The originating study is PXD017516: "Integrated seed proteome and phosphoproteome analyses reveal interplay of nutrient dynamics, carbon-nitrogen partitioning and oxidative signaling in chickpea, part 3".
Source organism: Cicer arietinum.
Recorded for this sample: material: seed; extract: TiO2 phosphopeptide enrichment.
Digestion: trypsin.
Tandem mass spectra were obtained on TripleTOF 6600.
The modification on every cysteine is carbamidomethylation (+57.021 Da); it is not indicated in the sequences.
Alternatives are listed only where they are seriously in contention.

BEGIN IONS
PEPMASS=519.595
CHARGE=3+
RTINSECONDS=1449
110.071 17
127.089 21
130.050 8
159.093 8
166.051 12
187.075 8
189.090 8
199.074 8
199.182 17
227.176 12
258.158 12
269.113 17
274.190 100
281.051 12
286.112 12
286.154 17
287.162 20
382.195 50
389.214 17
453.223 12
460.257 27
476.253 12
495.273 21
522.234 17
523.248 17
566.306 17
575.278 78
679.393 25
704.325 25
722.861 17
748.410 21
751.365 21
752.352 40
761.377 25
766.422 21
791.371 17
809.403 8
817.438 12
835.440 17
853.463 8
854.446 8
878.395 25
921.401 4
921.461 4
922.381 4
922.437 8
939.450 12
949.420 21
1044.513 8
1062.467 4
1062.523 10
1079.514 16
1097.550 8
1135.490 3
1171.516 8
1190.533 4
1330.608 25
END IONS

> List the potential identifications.
* ILMHLASSEDADVR | confident, 99%

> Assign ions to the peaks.
274.190: y2
389.214: y3
460.257: y4
575.278: y5
704.325: y6
878.395: y8
949.420: y9
1062.523: y10
1330.608: y12
227.176: b2
495.273: b4
679.393: b6
766.422: b7
853.463: b8
1097.550: b10
1044.513: y10-H2O
523.248: y10-NH3++
748.410: b7-H2O
835.440: b8-H2O
1079.514: b10-H2O
199.182: a2
382.195: internal LMH
110.071: imm. H

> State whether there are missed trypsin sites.
No site was missed.